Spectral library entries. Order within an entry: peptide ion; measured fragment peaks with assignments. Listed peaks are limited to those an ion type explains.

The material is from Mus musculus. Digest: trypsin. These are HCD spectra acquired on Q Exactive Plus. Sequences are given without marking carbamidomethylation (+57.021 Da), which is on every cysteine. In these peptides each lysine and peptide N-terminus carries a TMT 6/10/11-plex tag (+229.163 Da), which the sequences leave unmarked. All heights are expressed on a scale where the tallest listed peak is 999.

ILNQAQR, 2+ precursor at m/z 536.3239
101.071 139 Imm-Q
112.087 91 Imm-R-NH3
158.092 239 y1-NH3
175.118 678 y1
230.169 999 whole tag
286.150 111 y2-NH3
315.258 173 a1
343.253 341 b1
357.187 82 y3-NH3
374.213 49 y3
456.337 185 b2
527.813 52 prec-NH3++
570.379 205 b3
599.288 46 y5-NH3
616.314 80 y5
698.437 201 b4
729.397 197 y6
769.473 128 b5
Posterior probability: 99%

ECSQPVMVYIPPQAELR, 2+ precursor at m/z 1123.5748
136.075 103 Imm-Y
169.133 79 internal PV-CO
175.118 429 y1
197.128 85 internal PV
226.118 93 internal QP
230.169 654 whole tag
271.175 62 y2-NH3
288.202 361 y2
297.155 59 internal PQA
323.170 105 internal PPQ
328.168 103 internal PVM
331.217 280 a1
359.211 417 b1
394.207 102 internal PPQA
426.195 60 internal PQAE
427.237 68 internal PVMV
488.281 65 y4
491.248 152 a2
519.242 308 b2
523.250 149 internal PPQAE
578.280 178 a3
588.262 68 b3-H2O
606.273 321 b3
636.332 93 internal PPQAEL
706.337 369 a4
713.391 135 y6
716.322 100 b4-H2O
734.331 782 b4
793.418 302 y7-NH3
810.444 999 y7
831.382 100 b5
902.456 110 a6
923.530 130 y8
930.451 274 b6
1061.493 253 b7
1086.589 175 y9
1160.560 187 b8
1161.565 188 b8 iso1
1185.661 104 y10
1186.661 123 y10 iso1
1316.701 105 y11
1323.627 174 b9
1324.626 243 b9 iso1
1436.704 125 b10
1512.818 258 y13
Posterior probability: 99%

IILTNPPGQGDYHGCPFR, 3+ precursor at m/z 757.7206
110.071 457 Imm-H
120.081 115 Imm-F
136.075 273 Imm-Y
155.081 64 internal PG
175.118 298 y1
216.097 182 internal TN
230.169 999 whole tag
252.133 82 internal PPG
283.139 87 internal PGQ
301.129 69 internal YH
315.258 252 a1
343.253 668 b1
380.191 86 internal PPGQ
387.177 76 y6++
402.212 114 y3-NH3
419.238 150 y3
428.342 67 a2
455.187 65 internal PGQGD
456.337 730 b2
552.240 109 internal PPGQGD
569.421 469 b3
636.290 330 y5
652.458 263 b4-H2O
670.468 364 b4
695.798 92 y12++
744.325 130 y13++
766.499 161 b5-H2O
773.349 123 y6
784.509 544 b5
936.411 214 y7
1108.456 95 y9
1109.461 119 y9 iso1
1293.536 79 y11
1390.589 110 y12
Posterior probability: 99%

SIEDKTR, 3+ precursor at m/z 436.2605
102.055 67 Imm-E
112.087 76 Imm-R-NH3
158.092 116 y1-NH3
175.118 341 y1
230.169 999 whole tag
317.200 53 b1
317.215 210 y3++
374.727 80 y4++
430.284 76 b2
439.248 25 y5++
495.792 25 y6++
516.307 59 b5++
559.326 60 b3
674.352 144 b4
Posterior probability: 99%